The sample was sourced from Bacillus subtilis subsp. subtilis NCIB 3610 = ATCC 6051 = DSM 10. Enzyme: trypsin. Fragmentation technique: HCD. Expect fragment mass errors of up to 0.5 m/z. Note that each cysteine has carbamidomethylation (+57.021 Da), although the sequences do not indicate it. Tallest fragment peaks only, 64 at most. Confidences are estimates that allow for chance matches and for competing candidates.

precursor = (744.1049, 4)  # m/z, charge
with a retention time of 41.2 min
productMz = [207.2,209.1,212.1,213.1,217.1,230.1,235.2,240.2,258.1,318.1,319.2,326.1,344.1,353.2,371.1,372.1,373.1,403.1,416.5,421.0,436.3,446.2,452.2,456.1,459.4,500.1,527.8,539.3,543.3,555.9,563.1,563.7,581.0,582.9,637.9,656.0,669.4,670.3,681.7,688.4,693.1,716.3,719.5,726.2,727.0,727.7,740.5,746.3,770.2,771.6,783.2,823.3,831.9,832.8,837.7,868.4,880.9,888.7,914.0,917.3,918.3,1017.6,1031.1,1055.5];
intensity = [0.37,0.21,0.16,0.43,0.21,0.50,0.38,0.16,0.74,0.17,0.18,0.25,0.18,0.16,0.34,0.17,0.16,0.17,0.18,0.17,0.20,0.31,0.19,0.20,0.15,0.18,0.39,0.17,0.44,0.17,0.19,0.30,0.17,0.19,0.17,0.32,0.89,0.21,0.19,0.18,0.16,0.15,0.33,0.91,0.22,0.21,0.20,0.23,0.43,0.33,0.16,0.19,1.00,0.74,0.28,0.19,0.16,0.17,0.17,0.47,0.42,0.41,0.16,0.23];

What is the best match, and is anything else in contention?
FSTQEYGKPCIPDLPDAHFNISHSGR
Match probability: 99%

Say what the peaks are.
319.2,y_3
456.1,y_4
527.8,y_9^2
543.3,y_5
563.1,y_10^2
656.0,y_6
669.4,y_12^2
726.2,y_13^2
770.2,y_7
783.2,y_14^2
831.9,y_15^2
888.7,y_16^2
917.3,y_8